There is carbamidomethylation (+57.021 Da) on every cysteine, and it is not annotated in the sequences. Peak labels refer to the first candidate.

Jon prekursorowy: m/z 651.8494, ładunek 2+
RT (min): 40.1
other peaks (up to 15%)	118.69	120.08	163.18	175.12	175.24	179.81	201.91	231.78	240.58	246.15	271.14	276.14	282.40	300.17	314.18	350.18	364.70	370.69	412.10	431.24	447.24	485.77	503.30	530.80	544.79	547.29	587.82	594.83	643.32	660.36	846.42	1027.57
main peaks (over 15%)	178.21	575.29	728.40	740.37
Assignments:
* 120.08 = immonium F
* 175.12 = y1
* 246.15 = y2
* 276.14 = b3
* 300.17 = internal GK[GG]
* 364.70 = y7++
* 447.24 = internal FGK[GG]
* 485.77 = y8++
* 503.30 = y5
* 575.29 = b5
* 587.82 = y10++
* 728.40 = y7
* 1027.57 = y9
Peptide call: GAFGK[GG]PQGTVAR (0.99)
Modified residues: a diglycine remnant of ubiquitin on K5 | Monoisotopic mass: 1301.6840 Da | Explained intensity: 63% | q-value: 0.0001 | Observed mass: 1301.684 Da | Residues whose order the peaks leave open: G1-A2, P6-Q7, G8-V10

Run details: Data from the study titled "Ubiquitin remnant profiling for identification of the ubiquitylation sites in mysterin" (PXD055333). Taxon: Homo sapiens. Sample conditions: strain: HEK293T; material: cells; genotype: mysterin RING finger mutant (H4014N) overexpression; extract: K-ε-GG ubiquitin remnant peptide enrichment. The digestion used trypsin. Fragmentation by HCD; spectra measured on Orbitrap Fusion Lumos.